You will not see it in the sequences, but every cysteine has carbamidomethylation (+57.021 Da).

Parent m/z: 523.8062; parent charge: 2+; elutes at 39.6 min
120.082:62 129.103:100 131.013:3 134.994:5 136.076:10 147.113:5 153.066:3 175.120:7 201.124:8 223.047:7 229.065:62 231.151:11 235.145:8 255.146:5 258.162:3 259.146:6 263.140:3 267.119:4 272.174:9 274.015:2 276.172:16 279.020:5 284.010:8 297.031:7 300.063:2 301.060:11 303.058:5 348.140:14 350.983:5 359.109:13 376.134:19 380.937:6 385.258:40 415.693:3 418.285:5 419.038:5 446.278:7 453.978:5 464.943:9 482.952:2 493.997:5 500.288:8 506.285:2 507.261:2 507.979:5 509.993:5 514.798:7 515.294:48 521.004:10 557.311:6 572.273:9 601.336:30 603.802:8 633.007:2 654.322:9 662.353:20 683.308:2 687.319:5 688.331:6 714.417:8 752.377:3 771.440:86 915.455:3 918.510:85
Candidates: {"KFGITDLPR": "very strong"}
Calculated monoisotopic mass: 1045.5920 Da | Matched intensity: 51% | Backbone bonds with an ion: 8 of 8 | Taxon: Homo sapiens | Order not fixed by the main ion series: none
Peak identities: 120.082: immonium F, 175.120: y1, 255.146: y2-NH3, 258.162: b2-H2O, 259.146: b2-NH3, 272.174: y2, 276.172: b2, 385.258: y3, 418.285: a4, 446.278: b4, 500.288: y4, 514.798: prec-H2O²⁺, 515.294: prec-NH3²⁺, 601.336: y5, 662.353: b6, 714.417: y6, 771.440: y7, 918.510: y8

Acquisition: Species: Homo sapiens. The peptide ions were fragmented by HCD.